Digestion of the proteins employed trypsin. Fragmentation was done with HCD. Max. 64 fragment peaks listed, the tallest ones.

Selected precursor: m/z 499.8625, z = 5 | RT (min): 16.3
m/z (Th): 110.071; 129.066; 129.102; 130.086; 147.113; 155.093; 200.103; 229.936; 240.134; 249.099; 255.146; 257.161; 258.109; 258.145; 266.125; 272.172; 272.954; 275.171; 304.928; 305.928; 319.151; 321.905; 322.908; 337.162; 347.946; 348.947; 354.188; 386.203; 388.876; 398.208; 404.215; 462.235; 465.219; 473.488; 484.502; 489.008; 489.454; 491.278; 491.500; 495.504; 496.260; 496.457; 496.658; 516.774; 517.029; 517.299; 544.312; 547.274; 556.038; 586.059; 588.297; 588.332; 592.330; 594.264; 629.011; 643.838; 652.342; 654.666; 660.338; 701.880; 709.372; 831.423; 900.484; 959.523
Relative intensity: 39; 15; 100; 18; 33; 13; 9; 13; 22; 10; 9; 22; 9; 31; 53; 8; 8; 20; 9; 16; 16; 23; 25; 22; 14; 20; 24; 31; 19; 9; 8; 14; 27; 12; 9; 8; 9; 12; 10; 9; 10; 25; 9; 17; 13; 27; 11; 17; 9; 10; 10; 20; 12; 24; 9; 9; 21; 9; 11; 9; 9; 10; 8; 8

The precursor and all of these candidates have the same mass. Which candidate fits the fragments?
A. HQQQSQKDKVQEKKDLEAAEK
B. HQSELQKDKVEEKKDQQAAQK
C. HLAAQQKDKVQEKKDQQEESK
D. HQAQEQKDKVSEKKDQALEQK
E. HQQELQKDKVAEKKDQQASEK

Option D: HQAQEQKDKVSEKKDQALEQK. The number of matched b and y ions is 3 for A, 3 for B, 1 for C, 17 for D and 2 for E.

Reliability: secure, 99%
Peaks accounted for: 110.07 Imm-H | 129.10 y1-H2O | 130.09 y1-NH3 | 147.11 y1 | 200.10 int. QA | 249.10 b2-NH3 | 257.16 y2-H2O | 258.11 int. QE | 258.15 y2-NH3 | 266.13 b2 | 275.17 y2 | 319.15 b3-H2O | 337.16 b3 | 386.20 y3-H2O | 398.21 b10+++ | 404.22 y3 | 465.22 b4 | 496.26 precursor-H2O^5 | 496.46 precursor-NH3^5 | 496.66 precursor-NH3^5 isotope | 517.30 y4 | 544.31 y9++ | 547.27 b9++ | 588.30 b10-NH3++ | 588.33 y5 | 594.26 b5 | 643.84 y11-NH3++ | 652.34 y11++ | 660.34 b17+++ | 701.88 y12++ | 831.42 y7 | 959.52 y8